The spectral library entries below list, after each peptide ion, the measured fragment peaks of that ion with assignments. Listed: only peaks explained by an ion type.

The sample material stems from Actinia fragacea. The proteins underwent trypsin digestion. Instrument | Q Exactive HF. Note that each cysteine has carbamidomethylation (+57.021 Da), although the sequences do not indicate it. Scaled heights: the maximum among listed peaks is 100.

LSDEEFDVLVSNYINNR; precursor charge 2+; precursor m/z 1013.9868
880.42 = 100 <y7> | 1092.57 = 98 <y9> | 979.49 = 96 <y8> | 1306.67 = 38 <y11> | 1453.73 = 32 <y12> | 1192.63 = 20 <y10 isotope>
120.08 = 20 <F immonium> | 1191.63 = 19 <y10> | 403.20 = 19 <y3> | 461.15 = 18 <int. SDEE> | 793.39 = 18 <y6> | 175.12 = 18 <y1>
935.39 = 15 <b8> | 516.29 = 13 <y4> | 316.15 = 13 <b3> | 574.23 = 13 <b5> | 136.08 = 13 <Y immonium> | 445.19 = 12 <b4>
332.11 = 12 <int. SDE> | 183.11 = 12 <b2-18>
Confidence: 99%

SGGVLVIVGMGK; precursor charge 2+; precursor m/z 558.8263
816.50 = 100 <y8> | 273.16 = 98 <a4> | 703.41 = 96 <y7> | 202.08 = 94 <b3> | 604.35 = 80 <y6> | 392.19 = 74 <y4>
301.15 = 68 <b4> | 129.10 = 65 <y1-18> | 491.26 = 59 <y5> | 147.11 = 33 <y1> | 204.13 = 32 <y2> | 318.14 = 31 <y3-17>
414.23 = 26 <b5> | 145.06 = 24 <b2> | 186.12 = 18 <y2-18> | 326.24 = 18 <int. LVI> | 270.18 = 18 <int. GVL> | 898.53 = 16 <y9-17>
104.05 = 16 <M immonium> | 386.24 = 15 <a5> | 214.12 = 14 <int. GGV> | 335.17 = 13 <y3> | 187.11 = 13 <y2-17>
Confidence: 99%